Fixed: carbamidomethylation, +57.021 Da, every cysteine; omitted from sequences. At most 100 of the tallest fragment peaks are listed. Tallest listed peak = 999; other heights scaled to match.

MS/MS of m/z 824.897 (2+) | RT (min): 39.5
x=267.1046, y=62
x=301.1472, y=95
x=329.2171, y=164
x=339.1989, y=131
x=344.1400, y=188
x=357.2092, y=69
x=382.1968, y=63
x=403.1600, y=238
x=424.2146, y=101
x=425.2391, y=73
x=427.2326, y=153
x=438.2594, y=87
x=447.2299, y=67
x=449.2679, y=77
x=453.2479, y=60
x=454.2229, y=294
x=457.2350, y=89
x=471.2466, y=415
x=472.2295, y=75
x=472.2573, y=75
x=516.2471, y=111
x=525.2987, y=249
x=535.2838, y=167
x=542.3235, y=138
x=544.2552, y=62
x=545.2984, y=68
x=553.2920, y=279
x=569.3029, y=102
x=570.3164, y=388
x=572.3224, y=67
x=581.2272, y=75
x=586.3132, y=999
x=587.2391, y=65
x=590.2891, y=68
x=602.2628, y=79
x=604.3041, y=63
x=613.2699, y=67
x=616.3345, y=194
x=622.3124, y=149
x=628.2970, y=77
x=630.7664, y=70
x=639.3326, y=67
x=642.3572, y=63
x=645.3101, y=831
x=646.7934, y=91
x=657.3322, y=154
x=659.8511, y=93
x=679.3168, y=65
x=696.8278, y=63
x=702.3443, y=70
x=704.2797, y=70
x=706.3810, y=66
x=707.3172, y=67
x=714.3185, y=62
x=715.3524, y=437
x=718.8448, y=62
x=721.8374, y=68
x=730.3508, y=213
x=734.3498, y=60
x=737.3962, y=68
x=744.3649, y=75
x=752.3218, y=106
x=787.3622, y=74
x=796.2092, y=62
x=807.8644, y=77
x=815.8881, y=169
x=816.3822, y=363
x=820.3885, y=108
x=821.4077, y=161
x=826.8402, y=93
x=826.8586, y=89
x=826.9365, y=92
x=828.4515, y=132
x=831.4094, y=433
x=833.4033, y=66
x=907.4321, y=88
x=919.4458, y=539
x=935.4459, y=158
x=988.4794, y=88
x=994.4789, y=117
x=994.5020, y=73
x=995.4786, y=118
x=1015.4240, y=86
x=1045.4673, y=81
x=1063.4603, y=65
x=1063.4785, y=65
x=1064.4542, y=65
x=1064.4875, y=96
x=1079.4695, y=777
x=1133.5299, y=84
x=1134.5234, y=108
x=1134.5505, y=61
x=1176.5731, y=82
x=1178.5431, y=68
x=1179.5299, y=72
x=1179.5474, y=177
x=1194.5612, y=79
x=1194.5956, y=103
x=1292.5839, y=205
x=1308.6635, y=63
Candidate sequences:
- LGSVNVCGFEPDQVK: 99%
Modifications: only the fixed ones; Matched intensity: 43%; Neutral mass: 1647.779 Da; Residues whose order the peaks leave open: L1-V4, P11-K15
Peak identities:
  301.1472 internal-SVN
  329.2171 a4
  339.1989 b4-18
  357.2092 b4
  453.2479 b5-18
  454.2229 b5-17
  471.2466 b5
  472.2295 y4-17
  542.3235 a6
  553.2920 b6-17
  570.3164 b6
  586.3132 y5
  646.7934 y11^2+
  715.3524 y6
  730.3508 b7
  787.3622 b8
  815.8881 precursor-18^2+
  816.3822 precursor-17^2+
  919.4458 y8
  1045.4673 b10-18
  1063.4785 b10
  1079.4695 y9
  1178.5431 y10
  1292.5839 y11

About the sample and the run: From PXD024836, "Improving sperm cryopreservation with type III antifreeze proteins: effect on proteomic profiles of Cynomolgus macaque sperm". Experimental condition: organism: Macaca fascicularis; material: sperm. Digest: trypsin. The experiment used timsTOF Pro as its mass spectrometer.